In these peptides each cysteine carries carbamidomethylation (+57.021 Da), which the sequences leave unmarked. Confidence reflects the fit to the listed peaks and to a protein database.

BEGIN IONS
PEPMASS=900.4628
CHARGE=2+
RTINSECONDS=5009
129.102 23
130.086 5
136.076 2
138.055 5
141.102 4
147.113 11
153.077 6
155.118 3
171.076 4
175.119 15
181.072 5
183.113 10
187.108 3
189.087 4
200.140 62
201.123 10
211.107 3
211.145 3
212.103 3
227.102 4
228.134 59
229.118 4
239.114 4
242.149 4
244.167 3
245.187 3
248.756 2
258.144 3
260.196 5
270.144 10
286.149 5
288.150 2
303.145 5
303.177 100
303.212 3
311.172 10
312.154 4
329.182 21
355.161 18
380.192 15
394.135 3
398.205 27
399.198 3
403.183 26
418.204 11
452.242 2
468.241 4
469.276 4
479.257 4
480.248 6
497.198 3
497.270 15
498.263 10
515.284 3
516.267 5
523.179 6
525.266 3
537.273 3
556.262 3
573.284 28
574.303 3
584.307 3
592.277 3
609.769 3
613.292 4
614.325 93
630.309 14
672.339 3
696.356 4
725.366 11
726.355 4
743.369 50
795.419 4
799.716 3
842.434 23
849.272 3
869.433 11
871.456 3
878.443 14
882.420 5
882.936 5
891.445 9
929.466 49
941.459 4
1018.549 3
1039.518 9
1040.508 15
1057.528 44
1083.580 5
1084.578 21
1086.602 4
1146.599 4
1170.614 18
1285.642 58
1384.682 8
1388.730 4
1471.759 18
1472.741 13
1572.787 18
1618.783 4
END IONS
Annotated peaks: y1 +R 175.12; y2 +Q 303.18; y3 +D 418.20; y5 +PV 614.33; y6 +E 743.37; y7 +V 842.43; y8 +S 929.47; y9 +Q 1057.53; y10 +I 1170.61; y11 +D 1285.64; y14 +TSV 1572.79; b2 +NI 228.13; b3 +T 329.18; b5 +SV 515.28; b6 +D 630.31; b8 +IQ 871.46; y2-NH3 286.15; y9-H2O 1039.52; b2-NH3 211.11; b3-H2O 311.17; b3-NH3 312.15; b4-H2O 398.21; b5-H2O 497.27; b9-NH3 941.46; a2 200.14; internal-TS-H2O 171.08; internal-SV 187.11; internal-TS 189.09; internal-DI-CO 201.12; internal-EP 227.10; internal-DI 229.12; internal-IQ 242.15; internal-TSVD 403.18
Peptide candidates:
  NITSVDIQSVEPVDQR: 0.99
Modified residues: none | Formula: C75H126N22O29 | Calculated monoisotopic mass: 1798.9061 Da | Share of listed intensity explained: 64% | Cleavages seen: 12 of 15

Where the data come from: Taxon: Nematostella vectensis. The sample was digested using trypsin. The peptide ions were fragmented by HCD; the mass spectrometer was Q Exactive.